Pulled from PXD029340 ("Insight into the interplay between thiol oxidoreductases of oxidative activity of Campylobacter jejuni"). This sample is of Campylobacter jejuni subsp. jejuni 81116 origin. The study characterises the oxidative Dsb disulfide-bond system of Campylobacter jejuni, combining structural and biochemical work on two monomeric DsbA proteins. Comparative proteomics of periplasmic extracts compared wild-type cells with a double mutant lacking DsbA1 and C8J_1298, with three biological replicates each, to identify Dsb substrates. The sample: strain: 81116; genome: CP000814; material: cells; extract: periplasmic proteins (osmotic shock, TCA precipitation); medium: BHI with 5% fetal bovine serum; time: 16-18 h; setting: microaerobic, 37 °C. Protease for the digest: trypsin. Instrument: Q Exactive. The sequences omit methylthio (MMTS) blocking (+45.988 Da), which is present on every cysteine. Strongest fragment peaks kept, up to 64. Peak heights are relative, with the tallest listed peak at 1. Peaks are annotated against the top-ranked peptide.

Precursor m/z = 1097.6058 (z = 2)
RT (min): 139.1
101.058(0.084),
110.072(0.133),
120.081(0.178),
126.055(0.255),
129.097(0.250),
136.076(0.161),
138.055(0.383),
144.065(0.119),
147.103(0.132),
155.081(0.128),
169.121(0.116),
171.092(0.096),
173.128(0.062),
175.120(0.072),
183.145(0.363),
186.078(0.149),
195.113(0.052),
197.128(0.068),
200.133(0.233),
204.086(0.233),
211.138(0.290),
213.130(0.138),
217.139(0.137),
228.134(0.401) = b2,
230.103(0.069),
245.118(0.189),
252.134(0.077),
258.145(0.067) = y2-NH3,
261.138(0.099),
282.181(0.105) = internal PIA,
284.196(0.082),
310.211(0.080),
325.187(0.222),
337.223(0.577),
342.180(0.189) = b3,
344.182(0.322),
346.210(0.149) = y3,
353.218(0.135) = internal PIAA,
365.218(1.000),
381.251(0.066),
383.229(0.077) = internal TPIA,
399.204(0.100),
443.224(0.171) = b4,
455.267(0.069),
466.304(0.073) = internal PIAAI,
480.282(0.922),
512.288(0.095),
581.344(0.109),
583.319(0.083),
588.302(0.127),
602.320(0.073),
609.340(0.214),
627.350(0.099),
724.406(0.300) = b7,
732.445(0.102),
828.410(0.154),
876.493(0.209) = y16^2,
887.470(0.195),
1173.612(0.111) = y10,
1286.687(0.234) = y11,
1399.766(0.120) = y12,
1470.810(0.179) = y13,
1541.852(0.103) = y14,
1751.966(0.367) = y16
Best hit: NLNTPIAAIINDEDKLIAQK (confidence 90%)
Molecular formula: C96H164N26O32 | Backbone bonds with an ion: 9 of 19 | Measured neutral mass: 2193.197 Da